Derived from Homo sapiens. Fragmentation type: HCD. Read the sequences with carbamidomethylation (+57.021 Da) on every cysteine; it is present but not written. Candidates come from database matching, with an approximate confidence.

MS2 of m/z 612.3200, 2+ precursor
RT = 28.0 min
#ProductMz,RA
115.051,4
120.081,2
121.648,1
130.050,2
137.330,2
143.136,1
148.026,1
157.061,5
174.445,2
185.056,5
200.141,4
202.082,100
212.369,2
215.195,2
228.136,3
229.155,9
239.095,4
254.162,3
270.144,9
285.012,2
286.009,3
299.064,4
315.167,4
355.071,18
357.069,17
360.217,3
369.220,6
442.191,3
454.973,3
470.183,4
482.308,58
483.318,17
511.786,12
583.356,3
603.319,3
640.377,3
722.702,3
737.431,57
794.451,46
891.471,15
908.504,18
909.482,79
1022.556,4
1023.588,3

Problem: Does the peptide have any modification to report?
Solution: Yes, the peptide has deamidation on N4.

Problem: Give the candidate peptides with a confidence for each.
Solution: SNIN(deam)GPGTPRPL
Estimated probability: 0.90
Close rivals: nothing close

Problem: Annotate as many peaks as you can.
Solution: 229.155 (y2); 482.308 (y4); 583.356 (y5); 640.377 (y6); 737.431 (y7); 369.220 (y7++); 794.451 (y8); 909.482 (y9); 1022.556 (y10); 511.786 (y10++); 202.082 (b2); 315.167 (b3); 360.217 (y7-H2O++); 891.471 (y9-H2O); 185.056 (b2-NH3); 470.183 (b5-NH3); 603.319 (prec-H2O++); 200.141 (internal-NI-CO); 228.136 (internal-NI); 254.162 (internal-PR)

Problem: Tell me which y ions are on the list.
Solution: y2, y4, y5, y6, y7, y8, y9 and y10.

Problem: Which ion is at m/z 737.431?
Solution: The peak at m/z 737.431 is the ion y7, which here means the last 7 residues (PGTPRPL), charge 1+.